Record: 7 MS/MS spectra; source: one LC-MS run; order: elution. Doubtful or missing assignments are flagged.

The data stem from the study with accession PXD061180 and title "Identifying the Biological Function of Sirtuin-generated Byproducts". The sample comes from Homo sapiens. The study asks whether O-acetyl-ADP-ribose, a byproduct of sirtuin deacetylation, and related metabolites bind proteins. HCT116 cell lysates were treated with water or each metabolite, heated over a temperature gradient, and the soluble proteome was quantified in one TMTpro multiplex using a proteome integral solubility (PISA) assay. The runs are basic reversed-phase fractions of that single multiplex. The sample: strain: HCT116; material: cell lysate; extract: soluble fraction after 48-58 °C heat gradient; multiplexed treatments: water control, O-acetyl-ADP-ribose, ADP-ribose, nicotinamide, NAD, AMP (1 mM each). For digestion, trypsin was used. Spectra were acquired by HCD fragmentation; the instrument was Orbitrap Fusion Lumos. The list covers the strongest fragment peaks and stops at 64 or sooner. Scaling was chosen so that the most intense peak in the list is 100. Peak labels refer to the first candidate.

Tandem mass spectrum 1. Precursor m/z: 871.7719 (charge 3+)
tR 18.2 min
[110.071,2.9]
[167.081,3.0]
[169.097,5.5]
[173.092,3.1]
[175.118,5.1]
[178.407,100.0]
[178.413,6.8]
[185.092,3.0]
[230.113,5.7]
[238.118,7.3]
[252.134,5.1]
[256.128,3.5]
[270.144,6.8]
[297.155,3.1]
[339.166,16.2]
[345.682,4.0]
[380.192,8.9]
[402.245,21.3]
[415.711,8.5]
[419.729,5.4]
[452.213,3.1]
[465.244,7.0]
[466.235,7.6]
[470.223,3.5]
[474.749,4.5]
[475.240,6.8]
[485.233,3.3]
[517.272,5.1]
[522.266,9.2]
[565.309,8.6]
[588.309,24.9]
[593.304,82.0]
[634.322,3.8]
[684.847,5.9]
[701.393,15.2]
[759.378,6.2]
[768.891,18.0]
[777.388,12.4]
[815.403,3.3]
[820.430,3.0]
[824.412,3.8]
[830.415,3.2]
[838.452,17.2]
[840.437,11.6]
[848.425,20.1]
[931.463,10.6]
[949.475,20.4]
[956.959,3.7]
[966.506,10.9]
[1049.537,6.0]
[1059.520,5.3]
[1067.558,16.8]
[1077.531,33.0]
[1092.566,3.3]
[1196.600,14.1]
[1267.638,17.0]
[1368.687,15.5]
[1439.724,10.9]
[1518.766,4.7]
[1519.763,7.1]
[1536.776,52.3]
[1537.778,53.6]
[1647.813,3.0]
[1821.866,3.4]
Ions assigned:
- 593.30: b(3)
- 1537.78: y(14) iso1
- 1536.78: y(14)
- 1077.53: b(8)
- 588.31: y(5)
- 402.25: y(3)
- 949.48: b(7)
- 848.43: b(6)
- 768.89: y(14)^2
- 838.45: y(7)
- 1267.64: y(11)
- 1067.56: y(9)
- 1368.69: y(12)
- 701.39: y(6)
- 1196.60: y(10)
- 777.39: b(5)
- 1439.72: y(13)
- 966.51: y(8)
- 931.46: b(7)-18
- 522.27: b(2)
- 565.31: a(3)
- 238.12: APS-18 internal
- 1519.76: y(14)-18 iso1
- 465.24: b(1)
- 270.14: PAT internal
- 759.38: b(5)-18
- 1049.54: a(8)
- 684.85: y(12)^2
- 230.11: TQ internal
- 169.10: AP internal
- 419.73: y(7)^2
- 1059.52: b(8)-18
- 517.27: y(4)
- 175.12: y(1)
- 252.13: PAT-18 internal
- 1518.77: y(14)-18
- 474.75: y(8)-18^2
- 824.41: y(15)-17^2
- 634.32: y(11)^2
- 956.96: b(16)^2
- 470.22: PATAE internal
- 256.13: APS internal
- 485.23: PSATQ internal
- 830.42: b(6)-18
- 297.16: QPA internal
- 173.09: AT internal
- 167.08: PS-18 internal
- 185.09: PS internal
- 820.43: a(6)
- 110.07: imm H
Call: [+304.2071]-C[+57.0215]GAPSATQPATAETQHIADQVR 99%
PTMs: a TMTpro tag on the N-terminus and carbamidomethylation on C1 | Bonds covered: 19 of 21 | Protein match: Cystatin-B (CSTB, P04080)

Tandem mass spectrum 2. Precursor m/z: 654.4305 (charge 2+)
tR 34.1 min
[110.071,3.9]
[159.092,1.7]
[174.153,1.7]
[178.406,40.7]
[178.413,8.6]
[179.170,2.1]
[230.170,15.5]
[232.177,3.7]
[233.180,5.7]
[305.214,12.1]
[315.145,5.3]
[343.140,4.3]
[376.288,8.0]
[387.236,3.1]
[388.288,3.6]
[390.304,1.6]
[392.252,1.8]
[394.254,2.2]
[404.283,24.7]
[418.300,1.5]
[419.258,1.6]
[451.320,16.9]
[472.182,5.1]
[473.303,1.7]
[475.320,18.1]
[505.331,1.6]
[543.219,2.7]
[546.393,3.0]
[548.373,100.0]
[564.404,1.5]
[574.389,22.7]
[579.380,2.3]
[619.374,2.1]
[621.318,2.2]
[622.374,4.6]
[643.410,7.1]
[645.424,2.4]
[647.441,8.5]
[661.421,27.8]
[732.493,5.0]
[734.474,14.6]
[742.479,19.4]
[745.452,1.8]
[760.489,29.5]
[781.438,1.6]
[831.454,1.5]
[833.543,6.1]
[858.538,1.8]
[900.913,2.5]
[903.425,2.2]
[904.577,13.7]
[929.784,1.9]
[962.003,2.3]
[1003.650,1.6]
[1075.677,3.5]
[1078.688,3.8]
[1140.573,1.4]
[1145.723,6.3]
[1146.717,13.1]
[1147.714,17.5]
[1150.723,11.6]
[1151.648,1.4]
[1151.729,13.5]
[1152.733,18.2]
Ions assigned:
- 548.37: y(2)
- 760.49: b(5)
- 661.42: b(4)
- 404.28: b(1)
- 574.39: b(3)
- 742.48: b(5)-18
- 475.32: b(2)
- 451.32: y(1)
- 734.47: y(4)
- 904.58: y(6)
- 305.21: tag ion
- 647.44: y(3)
- 376.29: a(1)
- 643.41: b(4)-18
- 833.54: y(5)
- 732.49: a(5)
- 546.39: a(3)
- 645.42: precursor-18^2
Call: [+304.2071]-VAVSVPK[+304.2071] 99%
PTMs: a TMTpro tag on the N-terminus and a TMTpro tag on K7 | Bonds covered: 6 of 6 | Protein match: Eukaryotic translation initiation factor 4 gamma 1 (EIF4G1, Q04637)

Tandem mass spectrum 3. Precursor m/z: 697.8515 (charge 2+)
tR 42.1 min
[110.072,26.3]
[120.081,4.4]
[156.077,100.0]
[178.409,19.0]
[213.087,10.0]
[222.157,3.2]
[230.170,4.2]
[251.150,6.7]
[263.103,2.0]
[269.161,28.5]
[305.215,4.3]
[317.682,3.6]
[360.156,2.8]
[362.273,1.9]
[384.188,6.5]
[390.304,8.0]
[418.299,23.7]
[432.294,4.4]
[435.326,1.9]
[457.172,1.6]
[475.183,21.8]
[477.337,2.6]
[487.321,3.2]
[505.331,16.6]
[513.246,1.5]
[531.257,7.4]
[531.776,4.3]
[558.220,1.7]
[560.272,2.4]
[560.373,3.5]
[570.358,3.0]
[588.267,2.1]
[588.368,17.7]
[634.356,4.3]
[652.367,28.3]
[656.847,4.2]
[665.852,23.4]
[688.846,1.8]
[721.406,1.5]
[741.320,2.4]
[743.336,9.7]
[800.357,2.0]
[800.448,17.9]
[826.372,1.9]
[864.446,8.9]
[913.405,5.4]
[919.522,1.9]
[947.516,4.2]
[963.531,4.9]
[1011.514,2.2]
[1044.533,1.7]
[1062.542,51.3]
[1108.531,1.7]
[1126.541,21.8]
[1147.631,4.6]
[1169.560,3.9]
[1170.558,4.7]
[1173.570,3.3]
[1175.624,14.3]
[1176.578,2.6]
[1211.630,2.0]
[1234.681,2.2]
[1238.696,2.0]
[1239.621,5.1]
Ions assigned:
- 156.08: y(1)
- 1062.54: b(7)-64
- 269.16: y(2)
- 652.37: b(3)
- 110.07: imm H
- 418.30: b(1)
- 665.85: precursor-64^2
- 475.18: PDFD internal
- 1126.54: b(7)
- 800.45: b(5)-64
- 588.37: b(3)-64
- 505.33: b(2)
- 1175.62: b(8)-64
- 213.09: PD internal
- 743.34: y(6)
- 864.45: b(5)
- 390.30: a(1)
- 531.26: y(4)
- 251.15: y(2)-18
- 384.19: y(3)
- 913.41: y(8)-64
- 1239.62: b(8)
- 120.08: imm F
- 634.36: b(3)-18
- 305.22: tag ion
- 947.52: b(6)-64
- 487.32: b(2)-18
- 360.16: PDF internal
- 477.34: a(2)
- 1011.51: b(6)
- 588.27: PDFDL internal
- 263.10: DF internal
- 1211.63: a(8)
- 826.37: y(7)-64
- 688.85: precursor-18^2
- 1108.53: b(7)-18
- 513.25: y(4)-18
Call: [+304.2071]-ISM[+15.9949]PDFDLH 99%
PTMs: a TMTpro tag on the N-terminus and oxidation on M3 | Bonds covered: 7 of 8 | Protein match: Neuroblast differentiation-associated protein AHNAK (AHNAK, Q09666)

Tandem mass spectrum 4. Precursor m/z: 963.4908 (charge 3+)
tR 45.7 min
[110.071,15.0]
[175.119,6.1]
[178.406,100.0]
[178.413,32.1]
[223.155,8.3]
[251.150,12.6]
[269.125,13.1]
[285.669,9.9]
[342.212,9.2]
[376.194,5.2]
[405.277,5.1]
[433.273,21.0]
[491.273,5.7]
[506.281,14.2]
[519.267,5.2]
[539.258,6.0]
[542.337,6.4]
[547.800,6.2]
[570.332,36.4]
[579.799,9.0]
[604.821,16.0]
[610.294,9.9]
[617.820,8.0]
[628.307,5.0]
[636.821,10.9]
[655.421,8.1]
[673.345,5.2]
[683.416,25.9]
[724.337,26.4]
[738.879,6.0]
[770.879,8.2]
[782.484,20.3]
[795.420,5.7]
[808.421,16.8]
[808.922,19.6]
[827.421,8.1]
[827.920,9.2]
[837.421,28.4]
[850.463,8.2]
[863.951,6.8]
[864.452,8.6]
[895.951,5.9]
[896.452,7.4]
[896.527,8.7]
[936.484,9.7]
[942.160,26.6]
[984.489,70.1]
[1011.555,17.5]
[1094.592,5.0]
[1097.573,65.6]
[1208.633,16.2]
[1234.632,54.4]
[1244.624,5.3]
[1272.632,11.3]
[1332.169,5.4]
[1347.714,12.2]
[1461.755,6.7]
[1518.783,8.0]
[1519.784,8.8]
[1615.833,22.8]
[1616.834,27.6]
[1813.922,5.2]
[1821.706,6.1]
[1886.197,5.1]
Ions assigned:
- 984.49: y(8)
- 1097.57: y(9)
- 1234.63: y(10)
- 570.33: b(2)
- 837.42: y(7)
- 1616.83: y(14) iso1
- 724.34: y(6)
- 683.42: b(3)
- 1615.83: y(14)
- 433.27: b(1)
- 782.48: b(4)
- 808.92: y(14)^2 iso1
- 1011.56: b(6)
- 808.42: y(14)^2
- 1208.63: b(8)-64
- 110.07: imm H
- 506.28: b(6)^2
- 269.13: NPG internal
- 251.15: HI internal
- 1347.71: y(11)
- 1272.63: b(8)
- 636.82: b(8)^2
- 285.67: b(2)^2
- 610.29: y(5)
- 342.21: b(3)^2
- 827.92: b(12)^2 iso1
- 579.80: b(7)^2
- 1519.78: y(13) iso1
- 896.53: b(5)
- 223.16: HI-28 internal
- 770.88: b(11)^2
- 655.42: a(3)
- 827.42: b(12)^2
- 1518.78: y(13)
- 617.82: y(10)^2
- 896.45: b(13)^2 iso1
- 1461.76: y(12)
- 542.34: a(2)
- 175.12: y(1)
- 539.26: y(4)
- 895.95: b(13)^2
- 376.19: y(3)
- 519.27: PGNLH internal
- 405.28: a(1)
- 1094.59: b(7)-64
- 628.31: b(8)-17^2
Call: [+304.2071]-QHIVNDM[+15.9949]NPGNLHLFINAYNSR isolated at M+1 99%
PTMs: a TMTpro tag on the N-terminus and oxidation on M7 | Bonds covered: 20 of 21 | Protein match: Protein NDRG1 (NDRG1, Q92597)

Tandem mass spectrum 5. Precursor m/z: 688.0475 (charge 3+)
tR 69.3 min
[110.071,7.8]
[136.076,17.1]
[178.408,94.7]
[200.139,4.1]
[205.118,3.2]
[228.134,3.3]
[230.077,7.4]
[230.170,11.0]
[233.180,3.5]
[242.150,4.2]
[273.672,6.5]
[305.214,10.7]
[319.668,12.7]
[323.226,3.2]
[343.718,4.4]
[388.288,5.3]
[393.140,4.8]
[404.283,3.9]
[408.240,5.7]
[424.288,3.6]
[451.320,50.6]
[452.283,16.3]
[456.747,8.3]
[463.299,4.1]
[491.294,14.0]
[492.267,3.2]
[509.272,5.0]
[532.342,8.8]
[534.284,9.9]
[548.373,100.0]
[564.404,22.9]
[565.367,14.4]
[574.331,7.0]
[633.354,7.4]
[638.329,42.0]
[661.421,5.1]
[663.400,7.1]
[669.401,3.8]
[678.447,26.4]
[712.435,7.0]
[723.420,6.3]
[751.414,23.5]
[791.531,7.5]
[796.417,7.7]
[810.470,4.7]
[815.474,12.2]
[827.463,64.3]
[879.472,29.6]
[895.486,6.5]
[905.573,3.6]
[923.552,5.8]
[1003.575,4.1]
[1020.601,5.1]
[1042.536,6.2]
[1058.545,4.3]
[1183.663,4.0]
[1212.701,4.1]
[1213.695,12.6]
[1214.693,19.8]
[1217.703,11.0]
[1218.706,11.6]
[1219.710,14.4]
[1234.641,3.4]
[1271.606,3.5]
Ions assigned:
- 451.32: y(1)
- 638.33: b(2)
- 879.47: b(4)
- 678.45: y(3)
- 751.41: b(3)
- 564.40: y(2)
- 136.08: imm Y
- 491.29: b(1)
- 815.47: b(4)-64
- 305.21: tag ion
- 791.53: y(4)
- 574.33: b(2)-64
- 723.42: a(3)
- 1042.54: b(5)
- 661.42: y(3)-17
- 1020.60: y(6)
- 393.14: YN[+0.9840]N internal
- 463.30: a(1)
- 1003.58: y(6)-17
- 1183.66: y(7)
- 905.57: y(5)
- 1271.61: b(7)
Call: [+304.2071]-WM[+15.9949]IQYN[+0.9840]NLNLK[+304.2071] 85%; alternatively [+304.2071]-WM[+15.9949]IQYNN[+0.9840]LNLK[+304.2071] 10%
Same sequence; the site is what is uncertain.
PTMs: a TMTpro tag on the N-terminus, oxidation on M2, deamidation on N6 and a TMTpro tag on K11 | Bonds covered: 10 of 10 | Protein match: C-1-tetrahydrofolate synthase, cytoplasmic (MTHFD1, P11586)

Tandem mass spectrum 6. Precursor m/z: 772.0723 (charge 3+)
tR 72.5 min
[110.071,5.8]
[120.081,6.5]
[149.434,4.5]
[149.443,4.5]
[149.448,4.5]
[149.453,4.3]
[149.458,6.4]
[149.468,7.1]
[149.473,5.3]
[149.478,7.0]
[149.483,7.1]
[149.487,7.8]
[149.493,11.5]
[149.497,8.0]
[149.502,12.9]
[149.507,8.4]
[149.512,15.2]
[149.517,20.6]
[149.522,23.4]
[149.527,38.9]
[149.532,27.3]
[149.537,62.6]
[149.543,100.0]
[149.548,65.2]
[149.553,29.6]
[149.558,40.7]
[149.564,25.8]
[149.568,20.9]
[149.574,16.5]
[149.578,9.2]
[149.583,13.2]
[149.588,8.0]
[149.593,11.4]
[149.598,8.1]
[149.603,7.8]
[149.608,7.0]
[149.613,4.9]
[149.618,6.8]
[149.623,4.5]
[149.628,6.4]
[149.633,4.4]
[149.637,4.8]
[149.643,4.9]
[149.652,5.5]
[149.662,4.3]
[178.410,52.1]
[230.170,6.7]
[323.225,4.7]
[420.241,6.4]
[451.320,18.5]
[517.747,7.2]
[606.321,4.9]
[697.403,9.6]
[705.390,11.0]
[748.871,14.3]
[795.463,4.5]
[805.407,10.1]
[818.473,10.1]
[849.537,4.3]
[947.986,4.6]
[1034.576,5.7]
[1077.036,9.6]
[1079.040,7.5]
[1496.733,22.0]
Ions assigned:
- 1496.73: y(10)
- 451.32: y(1)
- 748.87: y(10)^2
- 705.39: b(3)
- 818.47: b(4)
- 805.41: y(11)^2
- 420.24: b(1)
- 606.32: b(2)
- 947.99: y(13)^2
Call: [+304.2071]-DWVIPPISC[+57.0215]PENEK[+304.2071] and a sodium ion in place of a proton (+21.982 Da), position not fixed by the fragments 30%; alternatively other 70%

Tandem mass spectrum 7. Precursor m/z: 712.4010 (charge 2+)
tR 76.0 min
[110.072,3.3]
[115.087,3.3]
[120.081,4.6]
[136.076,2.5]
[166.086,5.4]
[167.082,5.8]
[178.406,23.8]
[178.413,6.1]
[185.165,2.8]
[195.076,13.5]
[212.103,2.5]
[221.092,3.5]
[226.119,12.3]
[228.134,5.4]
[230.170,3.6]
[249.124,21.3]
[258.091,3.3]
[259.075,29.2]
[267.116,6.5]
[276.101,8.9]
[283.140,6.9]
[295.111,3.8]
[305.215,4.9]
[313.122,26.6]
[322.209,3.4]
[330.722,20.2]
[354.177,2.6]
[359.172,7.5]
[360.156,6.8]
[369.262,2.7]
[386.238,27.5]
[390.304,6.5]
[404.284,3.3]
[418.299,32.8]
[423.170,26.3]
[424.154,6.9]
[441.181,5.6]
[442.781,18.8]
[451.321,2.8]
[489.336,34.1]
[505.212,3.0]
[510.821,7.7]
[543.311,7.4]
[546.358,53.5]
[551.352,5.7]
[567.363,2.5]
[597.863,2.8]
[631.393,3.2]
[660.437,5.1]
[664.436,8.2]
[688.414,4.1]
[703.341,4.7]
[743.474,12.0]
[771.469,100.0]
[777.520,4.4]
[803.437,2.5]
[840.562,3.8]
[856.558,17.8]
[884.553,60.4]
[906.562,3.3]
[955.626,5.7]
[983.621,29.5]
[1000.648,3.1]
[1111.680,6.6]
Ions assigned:
- 771.47: b(5)
- 884.55: b(6)
- 546.36: b(3)
- 489.34: b(2)
- 418.30: b(1)
- 983.62: b(7)
- 313.12: y(2)
- 423.17: y(3)-18
- 249.12: y(2)-64
- 856.56: a(6)
- 226.12: PQ internal
- 743.47: a(5)
- 276.10: QM[+15.9949] internal
- 424.15: y(3)-17
- 283.14: GPQ internal
- 1111.68: b(8)
- 390.30: a(1)
- 955.63: a(7)
- 441.18: y(3)
- 166.09: y(1)
- 228.13: VQ internal
- 305.22: tag ion
- 120.08: imm F
- 295.11: y(2)-18
- 354.18: AGPQ internal
Call: [+304.2071]-LAGPQLVQM[+15.9949]F 99%
PTMs: a TMTpro tag on the N-terminus and oxidation on M9 | Bonds covered: 8 of 9 | Protein match: 26S proteasome regulatory subunit 6A (PSMC3, P17980)